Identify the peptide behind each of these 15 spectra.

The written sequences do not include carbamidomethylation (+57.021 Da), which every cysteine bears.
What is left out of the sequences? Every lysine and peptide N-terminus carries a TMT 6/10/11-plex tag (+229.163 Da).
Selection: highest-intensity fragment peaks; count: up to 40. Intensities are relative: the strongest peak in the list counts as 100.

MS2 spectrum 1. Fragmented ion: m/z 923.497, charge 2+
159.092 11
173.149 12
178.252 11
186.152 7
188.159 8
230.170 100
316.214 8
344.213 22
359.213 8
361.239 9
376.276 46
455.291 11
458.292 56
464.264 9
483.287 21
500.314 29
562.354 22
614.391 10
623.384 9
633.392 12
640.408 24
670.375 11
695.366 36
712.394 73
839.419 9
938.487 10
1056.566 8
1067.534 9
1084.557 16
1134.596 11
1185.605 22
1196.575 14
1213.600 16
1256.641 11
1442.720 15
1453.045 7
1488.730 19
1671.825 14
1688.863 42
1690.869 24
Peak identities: 376.276 (y1 +K); 562.354 (y2 +W); 633.392 (y3 +A); 1134.596 (y8); 344.213 (b1 +N); 500.314 (b2 +R); 712.394 (b4 +PD); 1084.557 (b8); 1213.600 (b9 +E); 483.287 (b2-NH3); 695.366 (b4-NH3); 839.419 (b6-NH3); 938.487 (b7-NH3); 1067.534 (b8-NH3); 1196.575 (b9-NH3); 316.214 (a1); 1056.566 (a8); 1185.605 (a9); 159.092 (immonium W); 230.170 (cleaved tag)
What it could be:
- NRPDSGVEEAWK (confidence 99%)
Matched intensity: 61% | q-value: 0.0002 | Species: Homo sapiens

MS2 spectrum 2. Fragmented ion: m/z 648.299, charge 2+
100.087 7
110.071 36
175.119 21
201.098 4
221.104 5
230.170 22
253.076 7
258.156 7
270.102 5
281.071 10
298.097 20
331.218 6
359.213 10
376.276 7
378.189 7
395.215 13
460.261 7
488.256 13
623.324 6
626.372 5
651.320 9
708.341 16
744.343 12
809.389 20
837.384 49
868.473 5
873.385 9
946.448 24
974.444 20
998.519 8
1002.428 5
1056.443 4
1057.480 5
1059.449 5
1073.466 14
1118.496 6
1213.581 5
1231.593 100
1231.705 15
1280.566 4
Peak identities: 175.119 (y1 +R); 359.213 (b1 +E); 488.256 (b2 +E); 651.320 (b3 +Y); 708.341 (b4 +G); 837.384 (b5 +E); 974.444 (b6 +H); 258.156 (y2-CH4SO); 395.215 (y3-CH4SO); 744.343 (y6-CH4SO); 873.385 (y7-CH4SO); 1057.480 (b7-CH4SO); 331.218 (a1); 460.261 (a2); 623.324 (a3); 809.389 (a5); 946.448 (a6); 110.071 (immonium H); 230.170 (cleaved tag)
What it could be:
- EEYGEHM(ox)R (confidence 99%)
Matched intensity: 55% | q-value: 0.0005 | Species: Homo sapiens

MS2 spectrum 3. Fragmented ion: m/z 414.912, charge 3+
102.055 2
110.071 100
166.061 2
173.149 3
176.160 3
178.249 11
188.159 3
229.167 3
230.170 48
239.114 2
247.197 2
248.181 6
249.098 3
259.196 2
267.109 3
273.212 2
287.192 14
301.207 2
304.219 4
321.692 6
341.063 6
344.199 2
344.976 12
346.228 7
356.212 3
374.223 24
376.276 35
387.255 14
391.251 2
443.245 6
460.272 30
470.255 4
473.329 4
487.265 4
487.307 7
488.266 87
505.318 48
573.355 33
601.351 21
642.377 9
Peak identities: 376.276 (y1 +K); 505.318 (y2 +E); 642.377 (y3 +H); 321.692 (y3++); 287.192 (b1 +G); 374.223 (b2 +S); 488.266 (b3 +N); 601.351 (b4 +L); 487.307 (y2-H2O); 356.212 (b2-H2O); 470.255 (b3-H2O); 259.196 (a1); 346.228 (a2); 460.272 (a3); 573.355 (a4); 239.114 (int. HE-CO); 249.098 (int. HE-H2O); 267.109 (int. HE); 102.055 (immonium E); 110.071 (immonium H); 230.170 (cleaved tag)
What it could be:
- GSNLHEK (confidence 99%)
Matched intensity: 84% | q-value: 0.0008 | Species: Homo sapiens

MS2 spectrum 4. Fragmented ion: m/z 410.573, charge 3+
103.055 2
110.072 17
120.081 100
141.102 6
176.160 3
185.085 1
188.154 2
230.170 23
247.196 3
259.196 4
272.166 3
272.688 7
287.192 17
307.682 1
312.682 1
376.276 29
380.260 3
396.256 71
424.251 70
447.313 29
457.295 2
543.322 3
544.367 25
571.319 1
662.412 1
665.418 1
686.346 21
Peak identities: 376.276 (y1 +K); 447.313 (y2 +A); 544.367 (y3 +P); 272.688 (y3++); 287.192 (b1 +G); 424.251 (b2 +H); 571.319 (b3 +F); 686.346 (b4 +D); 259.196 (a1); 396.256 (a2); 543.322 (a3); 110.072 (immonium H); 120.081 (immonium F); 230.170 (cleaved tag)
What it could be:
- GHFDPAK (confidence 99%)
Matched intensity: 93% | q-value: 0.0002 | Species: Homo sapiens

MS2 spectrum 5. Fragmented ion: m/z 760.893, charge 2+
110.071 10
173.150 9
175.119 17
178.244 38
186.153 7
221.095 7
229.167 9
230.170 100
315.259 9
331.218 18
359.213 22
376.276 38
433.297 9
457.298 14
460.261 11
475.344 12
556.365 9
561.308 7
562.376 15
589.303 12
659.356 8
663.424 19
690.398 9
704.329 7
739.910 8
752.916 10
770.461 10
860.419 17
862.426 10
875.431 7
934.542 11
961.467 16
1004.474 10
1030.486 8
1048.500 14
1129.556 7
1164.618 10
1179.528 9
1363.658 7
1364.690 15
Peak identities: 175.119 (y1 +R); 862.426 (y7); 457.298 (b2 +IN); 659.356 (b4 +SD); 875.431 (b6 +SE); 1004.474 (b7 +E); 315.259 (a1); 230.170 (cleaved tag)
What it could be:
- INSDSEELTQR (confidence 90%)
Matched intensity: 30% | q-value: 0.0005 | Species: Homo sapiens

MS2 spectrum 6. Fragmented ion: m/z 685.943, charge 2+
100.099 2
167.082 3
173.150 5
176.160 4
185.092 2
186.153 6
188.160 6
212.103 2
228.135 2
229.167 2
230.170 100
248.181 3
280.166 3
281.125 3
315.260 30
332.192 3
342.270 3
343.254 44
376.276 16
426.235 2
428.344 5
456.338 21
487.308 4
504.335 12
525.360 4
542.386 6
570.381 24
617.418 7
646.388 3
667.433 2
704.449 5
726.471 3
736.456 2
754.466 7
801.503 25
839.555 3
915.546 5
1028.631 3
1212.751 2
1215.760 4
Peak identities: 376.276 (y1 +K); 504.335 (y2 +Q); 617.418 (y3 +L); 704.449 (y4 +S); 801.503 (y5 +P); 915.546 (y6 +N); 1028.631 (y7 +L); 343.254 (b1 +L); 456.338 (b2 +L); 570.381 (b3 +N); 667.433 (b4 +P); 754.466 (b5 +S); 487.308 (y2-NH3); 736.456 (b5-H2O); 315.260 (a1); 428.344 (a2); 542.386 (a3); 726.471 (a5); 167.082 (int. PS-H2O); 185.092 (int. PS); 212.103 (int. NP); 228.135 (int. LN); 426.235 (int. PSLQ); 230.170 (cleaved tag)
What it could be:
- LLNPSLQK (confidence 99%)
Matched intensity: 86% | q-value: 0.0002 | Species: Homo sapiens

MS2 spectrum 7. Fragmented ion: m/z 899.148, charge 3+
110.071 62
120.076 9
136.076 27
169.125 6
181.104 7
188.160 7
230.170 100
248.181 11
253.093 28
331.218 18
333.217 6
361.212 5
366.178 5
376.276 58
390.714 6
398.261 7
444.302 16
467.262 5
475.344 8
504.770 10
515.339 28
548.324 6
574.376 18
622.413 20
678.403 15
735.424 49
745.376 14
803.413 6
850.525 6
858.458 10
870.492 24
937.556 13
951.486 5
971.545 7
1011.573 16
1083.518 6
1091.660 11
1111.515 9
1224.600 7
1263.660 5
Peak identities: 376.276 (y1 +K); 548.324 (y3 +GD); 1091.660 (y5 +WK); 361.212 (b1 +M); 745.376 (b5); 858.458 (b6 +L); 971.545 (b7 +L); 333.217 (a1); 230.170 (cleaved tag)
What it could be:
- MGPTELLIEM(ox)EDWKGDK (confidence 90%)
Matched intensity: 32% | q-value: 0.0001 | Species: Homo sapiens

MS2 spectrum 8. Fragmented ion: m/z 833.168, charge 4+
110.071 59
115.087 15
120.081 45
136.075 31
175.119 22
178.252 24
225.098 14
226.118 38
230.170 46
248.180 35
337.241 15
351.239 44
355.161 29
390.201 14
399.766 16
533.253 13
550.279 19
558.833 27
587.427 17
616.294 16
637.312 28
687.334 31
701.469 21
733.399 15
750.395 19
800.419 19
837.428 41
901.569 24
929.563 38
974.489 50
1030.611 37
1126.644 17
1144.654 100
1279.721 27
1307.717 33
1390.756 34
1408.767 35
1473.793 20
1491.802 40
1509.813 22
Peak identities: 175.119 (y1 +R); 550.279 (y4 +PFM); 637.312 (y5 +S); 750.395 (y6 +I); 837.428 (y7 +S); 974.489 (y8 +H); 587.427 (b1 +K); 701.469 (b2 +N); 351.239 (b2++); 399.766 (b3++ +P); 929.563 (b4 +M); 1030.611 (b5 +T); 1144.654 (b6 +N); 1307.717 (b7 +Y); 1408.767 (b8 +T); 1509.813 (b9 +T); 533.253 (y4-NH3); 1126.644 (b6-H2O); 1390.756 (b8-H2O); 1491.802 (b9-H2O); 901.569 (a4); 1279.721 (a7); 225.098 (int. HS); 226.118 (int. PQ); 355.161 (int. PQE); 110.071 (immonium H); 120.081 (immonium F); 136.075 (immonium Y); 230.170 (cleaved tag)
What it could be:
- KNPMTNYTTVPQEFMDHSISPFMR (confidence 99%)
Matched intensity: 81% | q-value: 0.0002 | Species: Homo sapiens

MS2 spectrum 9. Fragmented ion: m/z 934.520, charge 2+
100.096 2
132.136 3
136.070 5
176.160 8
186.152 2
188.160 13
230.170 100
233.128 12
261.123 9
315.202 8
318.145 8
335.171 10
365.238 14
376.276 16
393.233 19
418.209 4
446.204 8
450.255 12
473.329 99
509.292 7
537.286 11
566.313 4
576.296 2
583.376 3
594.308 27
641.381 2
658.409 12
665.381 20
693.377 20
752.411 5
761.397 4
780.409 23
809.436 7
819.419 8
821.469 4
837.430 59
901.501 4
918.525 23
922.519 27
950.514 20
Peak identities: 376.276 (y1 +K); 473.329 (y2 +P); 658.409 (y4 +GQ); 821.469 (y5 +Y); 918.525 (y6 +P); 393.233 (b1 +Y); 450.255 (b2 +G); 537.286 (b3 +S); 594.308 (b4 +G); 693.377 (b5 +V); 780.409 (b6 +S); 837.430 (b7 +G); 950.514 (b8 +I); 583.376 (y3-H2O); 641.381 (y4-NH3); 901.501 (y6-NH3); 576.296 (b4-H2O); 819.419 (b7-H2O); 365.238 (a1); 509.292 (a3); 566.313 (a4); 665.381 (a5); 752.411 (a6); 809.436 (a7); 922.519 (a8); 233.128 (int. PY-CO); 261.123 (int. PY); 318.145 (int. PYG); 446.204 (int. PYGQ); 230.170 (cleaved tag)
What it could be:
- YGSGVSGIPYGQPK (confidence 99%)
Matched intensity: 91% | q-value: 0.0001 | Species: Homo sapiens

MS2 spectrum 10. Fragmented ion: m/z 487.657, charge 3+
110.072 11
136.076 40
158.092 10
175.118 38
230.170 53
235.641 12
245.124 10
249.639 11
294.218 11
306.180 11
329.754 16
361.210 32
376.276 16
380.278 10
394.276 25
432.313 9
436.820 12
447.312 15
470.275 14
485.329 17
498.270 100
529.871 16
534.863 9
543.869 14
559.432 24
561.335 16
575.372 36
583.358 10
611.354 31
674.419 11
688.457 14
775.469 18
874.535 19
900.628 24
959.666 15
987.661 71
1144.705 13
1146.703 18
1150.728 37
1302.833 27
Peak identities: 175.118 (y1 +R); 561.335 (y5); 674.419 (y6 +L); 775.469 (y7 +T); 874.535 (y8 +V); 294.218 (b1++ +K); 394.276 (b3++ +VT); 900.628 (b4 +L); 987.661 (b5 +S); 543.869 (b6++ +V); 158.092 (y1-NH3); 245.124 (y2-NH3); 485.329 (b5-H2O++); 534.863 (b6-H2O++); 559.432 (a1); 959.666 (a5); 230.170 (cleaved tag)
What it could be:
- KVTLSVLSR (confidence 99%)
Matched intensity: 43% | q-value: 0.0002 | Species: Homo sapiens

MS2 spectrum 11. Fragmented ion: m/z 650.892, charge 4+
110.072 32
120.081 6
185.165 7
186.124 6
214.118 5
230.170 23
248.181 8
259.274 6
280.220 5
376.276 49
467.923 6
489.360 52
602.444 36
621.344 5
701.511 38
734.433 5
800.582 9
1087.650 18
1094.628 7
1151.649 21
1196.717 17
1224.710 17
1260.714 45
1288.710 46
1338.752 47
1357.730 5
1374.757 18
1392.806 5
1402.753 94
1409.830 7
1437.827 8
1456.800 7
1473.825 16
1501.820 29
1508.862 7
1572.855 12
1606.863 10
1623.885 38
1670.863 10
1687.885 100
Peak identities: 376.276 (y1 +K); 489.360 (y2 +L); 602.444 (y3 +I); 701.511 (y4 +V); 800.582 (y5 +V); 1094.628 (b6); 1151.649 (b7 +G); 1288.710 (b8 +H); 1402.753 (b9 +N); 1501.820 (b10 +V); 1572.855 (b11 +A); 1687.885 (b12 +D); 1087.650 (b7-CH4SO); 1224.710 (b8-CH4SO); 1338.752 (b9-CH4SO); 1437.827 (b10-CH4SO); 1508.862 (b11-CH4SO); 1623.885 (b12-CH4SO); 1670.863 (b12-NH3); 1260.714 (a8); 1374.757 (a9); 1473.825 (a10); 186.124 (int. NV-CO); 214.118 (int. NV); 110.072 (immonium H); 230.170 (cleaved tag)
What it could be:
- KGTM(ox)TTGHNVADLVVILK (confidence 99%)
Matched intensity: 89% | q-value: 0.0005 | Species: Homo sapiens

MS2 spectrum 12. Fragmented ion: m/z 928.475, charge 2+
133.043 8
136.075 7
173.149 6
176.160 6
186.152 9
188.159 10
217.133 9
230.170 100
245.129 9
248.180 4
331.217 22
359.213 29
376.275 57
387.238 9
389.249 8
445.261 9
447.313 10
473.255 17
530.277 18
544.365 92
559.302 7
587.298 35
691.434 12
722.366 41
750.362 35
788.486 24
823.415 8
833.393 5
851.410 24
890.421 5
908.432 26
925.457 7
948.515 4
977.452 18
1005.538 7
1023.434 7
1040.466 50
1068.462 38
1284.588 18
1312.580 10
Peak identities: 376.275 (y1 +K); 447.313 (y2 +A); 544.365 (y3 +P); 691.434 (y4 +F); 788.486 (y5 +P); 948.515 (y6 +C); 1005.538 (y7 +G); 359.213 (b1 +E); 473.255 (b2 +N); 530.277 (b3 +G); 587.298 (b4 +G); 750.362 (b5 +Y); 851.410 (b6 +T); 908.432 (b7 +G); 1068.462 (b8 +C); 1312.580 (b10 +PF); 833.393 (b6-H2O); 890.421 (b7-H2O); 331.217 (a1); 445.261 (a2); 559.302 (a4); 722.366 (a5); 823.415 (a6); 1040.466 (a8); 1284.588 (a10); 217.133 (int. PF-CO); 245.129 (int. PF); 133.043 (immonium C(cam)); 136.075 (immonium Y); 230.170 (cleaved tag)
What it could be:
- ENGGYTGCPFPAK (confidence 99%)
Matched intensity: 90% | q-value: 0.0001 | Species: Homo sapiens

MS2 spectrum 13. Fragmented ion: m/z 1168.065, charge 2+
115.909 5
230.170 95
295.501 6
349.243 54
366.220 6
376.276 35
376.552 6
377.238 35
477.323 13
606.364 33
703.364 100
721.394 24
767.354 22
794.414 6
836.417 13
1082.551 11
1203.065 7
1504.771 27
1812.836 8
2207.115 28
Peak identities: 376.276 (y1 +K); 477.323 (y2 +T); 606.364 (y3 +E); 721.394 (y4 +D); 836.417 (y5 +D); 1082.551 (y7 +FV); 377.238 (b1 +F); 767.354 (b4 +M(ox)QD); 1504.771 (y11-CH4SO); 703.364 (b4-CH4SO); 349.243 (a1); 230.170 (cleaved tag)
What it could be:
- FM(ox)QDPM(ox)EIFVDDETK (confidence 99%)
Matched intensity: 86% | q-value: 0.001 | Species: Homo sapiens

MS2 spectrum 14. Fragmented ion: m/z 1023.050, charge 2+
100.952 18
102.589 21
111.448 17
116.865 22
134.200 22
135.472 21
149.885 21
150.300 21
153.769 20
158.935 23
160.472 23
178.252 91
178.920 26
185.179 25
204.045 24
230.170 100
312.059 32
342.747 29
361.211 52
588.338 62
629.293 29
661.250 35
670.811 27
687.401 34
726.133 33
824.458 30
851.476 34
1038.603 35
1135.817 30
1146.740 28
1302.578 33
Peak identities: 361.211 (b1 +M); 588.338 (b3 +VQ); 687.401 (b4 +V); 824.458 (b5 +H); 230.170 (cleaved tag)
What it could be:
- MVQVHELGCEGISK (confidence 90%)
Matched intensity: 27% | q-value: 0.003 | Species: Homo sapiens

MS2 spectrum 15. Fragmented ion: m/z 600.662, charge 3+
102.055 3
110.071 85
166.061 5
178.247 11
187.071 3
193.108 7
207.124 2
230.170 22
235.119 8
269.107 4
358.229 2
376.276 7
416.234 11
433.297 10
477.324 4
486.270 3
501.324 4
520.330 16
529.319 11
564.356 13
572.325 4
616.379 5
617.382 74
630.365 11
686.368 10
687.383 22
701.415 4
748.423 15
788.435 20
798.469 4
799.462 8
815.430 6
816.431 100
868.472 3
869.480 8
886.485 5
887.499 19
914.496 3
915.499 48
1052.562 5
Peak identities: 376.276 (y1 +K); 433.297 (y2 +G); 520.330 (y3 +S); 617.382 (y4 +P); 748.423 (y5 +M); 416.234 (b2 +GE); 529.319 (b3 +I); 630.365 (b4 +T); 687.383 (b5 +G); 816.431 (b6 +E); 915.499 (b7 +V); 1052.562 (b8 +H); 501.324 (a3); 788.435 (a6); 887.499 (a7); 187.071 (int. GE); 269.107 (int. HM); 102.055 (immonium E); 110.071 (immonium H); 230.170 (cleaved tag)
What it could be:
- GEITGEVHMPSGK (confidence 99%)
Matched intensity: 81% | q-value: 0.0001 | Species: Homo sapiens

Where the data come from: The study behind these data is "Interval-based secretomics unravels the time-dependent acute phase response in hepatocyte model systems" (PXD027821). This one is from Homo sapiens. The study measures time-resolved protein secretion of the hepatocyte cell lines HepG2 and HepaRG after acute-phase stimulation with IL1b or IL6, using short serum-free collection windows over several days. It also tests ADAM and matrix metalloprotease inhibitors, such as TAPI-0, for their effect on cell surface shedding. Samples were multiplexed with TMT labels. Cleavage enzyme: trypsin. Tandem mass spectra were obtained on Q Exactive.